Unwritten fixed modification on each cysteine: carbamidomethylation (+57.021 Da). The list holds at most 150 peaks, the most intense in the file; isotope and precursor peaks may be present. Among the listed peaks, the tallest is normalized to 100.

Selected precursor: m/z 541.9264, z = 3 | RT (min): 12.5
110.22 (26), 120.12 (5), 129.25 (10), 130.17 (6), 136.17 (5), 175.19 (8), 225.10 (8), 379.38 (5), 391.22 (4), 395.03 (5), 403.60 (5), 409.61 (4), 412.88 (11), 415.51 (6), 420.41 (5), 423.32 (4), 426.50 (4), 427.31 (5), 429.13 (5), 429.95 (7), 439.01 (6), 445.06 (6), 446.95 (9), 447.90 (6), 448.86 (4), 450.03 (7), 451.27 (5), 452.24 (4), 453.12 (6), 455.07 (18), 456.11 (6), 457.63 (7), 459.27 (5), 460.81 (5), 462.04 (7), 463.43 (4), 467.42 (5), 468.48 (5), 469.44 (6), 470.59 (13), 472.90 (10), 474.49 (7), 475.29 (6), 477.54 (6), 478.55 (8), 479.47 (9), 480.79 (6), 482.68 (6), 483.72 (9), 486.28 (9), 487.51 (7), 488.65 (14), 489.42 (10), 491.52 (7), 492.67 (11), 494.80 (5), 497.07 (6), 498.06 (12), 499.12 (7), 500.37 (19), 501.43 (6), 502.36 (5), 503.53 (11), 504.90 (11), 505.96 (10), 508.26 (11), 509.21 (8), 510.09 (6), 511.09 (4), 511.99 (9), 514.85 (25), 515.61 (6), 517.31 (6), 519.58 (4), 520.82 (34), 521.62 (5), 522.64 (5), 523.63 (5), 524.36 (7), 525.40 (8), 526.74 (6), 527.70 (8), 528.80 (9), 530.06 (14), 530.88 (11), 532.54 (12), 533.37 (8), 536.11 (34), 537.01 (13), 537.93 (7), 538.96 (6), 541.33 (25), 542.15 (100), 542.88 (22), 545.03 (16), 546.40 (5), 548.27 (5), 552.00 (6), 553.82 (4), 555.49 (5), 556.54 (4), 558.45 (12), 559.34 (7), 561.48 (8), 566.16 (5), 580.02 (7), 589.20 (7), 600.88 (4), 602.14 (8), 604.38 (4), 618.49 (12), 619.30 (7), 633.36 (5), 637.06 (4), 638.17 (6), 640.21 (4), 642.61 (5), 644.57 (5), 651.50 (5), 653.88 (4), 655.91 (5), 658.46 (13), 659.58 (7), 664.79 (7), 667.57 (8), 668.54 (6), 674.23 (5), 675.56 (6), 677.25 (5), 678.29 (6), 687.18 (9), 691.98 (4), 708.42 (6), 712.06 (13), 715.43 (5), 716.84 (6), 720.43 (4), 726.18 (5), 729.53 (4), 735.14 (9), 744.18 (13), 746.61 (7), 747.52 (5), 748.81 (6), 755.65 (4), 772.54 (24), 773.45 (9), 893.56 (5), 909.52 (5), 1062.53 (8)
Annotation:
y1: 175.19
y4: 545.03
y5: 658.46
y6: 772.54
y7: 909.52
y8++: 511.99
y12++: 744.18
b2: 225.10
b5: 602.14
b6: 715.43
b8++: 483.72
b4 or y7++: 455.07
p-H2O+++: 536.11
imm. H: 110.22
y5 13C: 659.58
y6 13C: 773.45
Proposed sequence: HSTEM[Oxidation]LHNLNQQR
P(correct): 85%
Other contenders: QEGGWWRGDYGGKK (confidence 10%)
Modifications: oxidation on M5; Elemental formula: C65H106N24O23S; Mass error: -0.6 ppm; Backbone bonds with an ion: 8 of 12; Measured neutral mass: 1622.757 Da; Order taken from the database: T3-M5, N10-Q12

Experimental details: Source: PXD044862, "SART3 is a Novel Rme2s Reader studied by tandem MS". Sample from Homo sapiens. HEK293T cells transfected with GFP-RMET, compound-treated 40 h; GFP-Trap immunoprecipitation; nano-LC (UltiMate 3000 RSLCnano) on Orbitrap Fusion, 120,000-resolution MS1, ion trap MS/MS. Experimental condition: strain: HEK293T; material: cells; extract: GFP-Trap immunoprecipitation. Protease used: trypsin. For these measurements the instrument was Orbitrap Fusion and fragmentation was done by HCD. Fragment masses are of low resolution, good to about 0.5 m/z.